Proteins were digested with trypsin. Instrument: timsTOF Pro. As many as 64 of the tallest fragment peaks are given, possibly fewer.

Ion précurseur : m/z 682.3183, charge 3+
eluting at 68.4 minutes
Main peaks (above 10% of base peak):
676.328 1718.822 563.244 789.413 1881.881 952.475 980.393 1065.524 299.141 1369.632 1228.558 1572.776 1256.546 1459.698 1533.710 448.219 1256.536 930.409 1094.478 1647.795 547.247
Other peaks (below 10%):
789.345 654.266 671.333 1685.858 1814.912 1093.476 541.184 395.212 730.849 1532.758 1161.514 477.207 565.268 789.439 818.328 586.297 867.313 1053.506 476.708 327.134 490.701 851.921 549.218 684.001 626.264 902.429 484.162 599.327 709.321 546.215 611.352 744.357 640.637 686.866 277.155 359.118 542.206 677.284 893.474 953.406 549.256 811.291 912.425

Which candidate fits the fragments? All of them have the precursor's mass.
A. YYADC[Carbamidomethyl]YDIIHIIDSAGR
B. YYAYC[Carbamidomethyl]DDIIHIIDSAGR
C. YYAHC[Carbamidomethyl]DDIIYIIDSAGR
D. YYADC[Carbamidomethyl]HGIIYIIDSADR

Option D: YYADC[Carbamidomethyl]HGIIYIIDSADR. Matched b and y fragment ions: 6 for A, 4 for B, 4 for C and 19 for D.

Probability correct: 99%
Peaks accounted for: 448.219: y4, 563.244: y5 +D, 676.328: y6 +I, 789.413: y7 +I, 395.212: y7++, 952.475: y8 +Y, 686.866: y12++, 1532.758: y13 +C[Carbamidomethyl], 1647.795: y14 +D, 1718.822: y15 +A, 1881.881: y16 +Y, 327.134: b2 +YY, 867.313: b7, 980.393: b8 +I, 490.701: b8++, 1093.476: b9 +I, 547.247: b9++, 1256.536: b10 +Y, 1369.632: b11 +I, 546.215: y5-NH3, 299.141: a2, 277.155: int(IY), 484.162: int(ADC[Carbamidomethyl]H)